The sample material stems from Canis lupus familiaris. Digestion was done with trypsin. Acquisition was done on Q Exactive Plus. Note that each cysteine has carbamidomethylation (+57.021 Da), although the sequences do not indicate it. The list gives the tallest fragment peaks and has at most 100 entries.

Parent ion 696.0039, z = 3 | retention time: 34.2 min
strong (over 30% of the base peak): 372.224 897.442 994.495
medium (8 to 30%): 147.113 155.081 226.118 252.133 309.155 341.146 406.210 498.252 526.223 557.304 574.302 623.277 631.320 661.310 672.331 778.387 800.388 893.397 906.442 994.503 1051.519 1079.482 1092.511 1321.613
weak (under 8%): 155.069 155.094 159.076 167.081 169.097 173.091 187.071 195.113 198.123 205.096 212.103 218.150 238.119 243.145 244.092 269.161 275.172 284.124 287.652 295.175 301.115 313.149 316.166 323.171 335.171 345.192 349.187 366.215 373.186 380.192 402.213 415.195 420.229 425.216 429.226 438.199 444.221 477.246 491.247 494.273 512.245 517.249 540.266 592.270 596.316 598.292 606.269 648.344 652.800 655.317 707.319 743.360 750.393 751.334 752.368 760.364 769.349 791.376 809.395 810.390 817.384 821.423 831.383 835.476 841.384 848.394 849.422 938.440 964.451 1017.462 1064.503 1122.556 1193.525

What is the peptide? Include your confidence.
GEPGPPGPAGFAGPPGADGQPGAK
How sure: very high, 99%

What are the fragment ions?
y1: 147.113
internal-PG: 155.081
a2: 159.076
internal-PA: 169.097
b2: 187.071
internal-PP: 195.113
internal-QP-CO: 198.123
internal-GF: 205.096
y2: 218.150
internal-QP: 226.118
internal-GAD: 244.092
internal-PGP: 252.133
y3: 275.172
b3: 284.124
internal-DGQ: 301.115
internal-GPPG: 309.155
a4: 313.149
internal-PGPA: 323.171
b4: 341.146
internal-PGPP: 349.187
y4: 372.224
internal-PAGF: 373.186
internal-PGPAG: 380.192
internal-PGPPG: 406.210
b5: 438.199
internal-PAGFA: 444.221
internal-PPGPAG: 477.246
internal-PGADGQ: 526.223
y6: 557.304
b7: 592.270
y7: 672.331
b9: 760.364
y9: 800.388
b10: 817.384
y10: 897.442
b11: 964.451
y11: 994.495
y12: 1051.519
b13: 1092.511
y13: 1122.556

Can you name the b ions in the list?
b2, b3, b4, b5, b7, b9, b10, b11 and b13.

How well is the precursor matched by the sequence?
We calculate m/z 696.0045, so the error is -0.8 ppm.